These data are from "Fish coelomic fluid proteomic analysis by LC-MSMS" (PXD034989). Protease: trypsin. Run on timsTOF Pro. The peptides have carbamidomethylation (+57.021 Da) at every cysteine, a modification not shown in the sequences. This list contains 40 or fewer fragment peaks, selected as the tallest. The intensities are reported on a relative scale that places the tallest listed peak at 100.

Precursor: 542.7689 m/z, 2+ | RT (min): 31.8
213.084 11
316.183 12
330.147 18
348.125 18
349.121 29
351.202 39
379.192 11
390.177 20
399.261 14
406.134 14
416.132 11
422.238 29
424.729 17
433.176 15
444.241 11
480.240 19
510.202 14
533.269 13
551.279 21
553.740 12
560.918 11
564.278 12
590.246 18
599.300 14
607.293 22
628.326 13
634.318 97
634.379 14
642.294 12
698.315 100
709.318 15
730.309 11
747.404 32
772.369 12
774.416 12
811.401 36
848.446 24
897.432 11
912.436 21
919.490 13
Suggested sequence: TATIM(ox)EAFGK
Confidence in the match: very strong
Other possibilities: nothing close
Calculated monoisotopic mass: 1083.5270 Da; Backbone bonds with an ion: 6 of 9; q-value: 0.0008; Observed mass: 1083.523 Da; Order not shown by the fragments: T1-A2, F8-K10
Ion assignments: y3 at 351.202; y4 at 422.238; y5-H2O at 533.269; y5 at 551.279; b6-CH4SO at 599.300; y6-CH4SO at 634.318; y6 at 698.315; y7-CH4SO at 747.404; y7 at 811.401; y8-CH4SO at 848.446; y8 at 912.436; y9-CH4SO at 919.490